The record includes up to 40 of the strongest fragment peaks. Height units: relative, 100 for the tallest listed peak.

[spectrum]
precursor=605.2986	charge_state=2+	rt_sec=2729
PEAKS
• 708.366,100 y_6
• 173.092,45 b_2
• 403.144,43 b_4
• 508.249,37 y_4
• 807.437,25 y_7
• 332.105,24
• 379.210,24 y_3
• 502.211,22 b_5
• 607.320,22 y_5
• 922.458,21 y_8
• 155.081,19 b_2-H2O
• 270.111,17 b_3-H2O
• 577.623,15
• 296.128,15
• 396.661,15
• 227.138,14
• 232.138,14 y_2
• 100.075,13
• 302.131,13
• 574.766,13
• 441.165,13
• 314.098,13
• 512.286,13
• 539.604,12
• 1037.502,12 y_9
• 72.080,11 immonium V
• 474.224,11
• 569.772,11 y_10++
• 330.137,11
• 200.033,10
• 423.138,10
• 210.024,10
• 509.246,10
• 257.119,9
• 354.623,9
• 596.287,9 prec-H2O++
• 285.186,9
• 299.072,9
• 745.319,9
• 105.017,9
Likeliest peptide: ATDDVTVEFGR 90%
Modifications: none
Precursor mass error: +12.7 ppm
Intensity explained: 60%
Taxon: Haloferax mediterranei
Observed mass: 1208.583 Da
Residues whose order the peaks leave open: G10-R11

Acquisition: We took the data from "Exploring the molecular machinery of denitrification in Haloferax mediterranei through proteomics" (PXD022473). The sample was prepared from Haloferax mediterranei ATCC 33500. Conditions of this sample: strain: R-4 (ATCC 33500); material: membrane fraction (detergent micelles); genotype: wild type; treatment: anaerobic with 50 mM nitrate (denitrifying); time: 6 days anaerobic incubation; medium: 20% salt water with 0.5% yeast extract; extract: Triton X-100 solubilised membrane proteins; method: reversed-phase peptide LC, positive ESI QTOF, Auto MS/MS. Enzyme: trypsin. The spectra were recorded with CID fragmentation.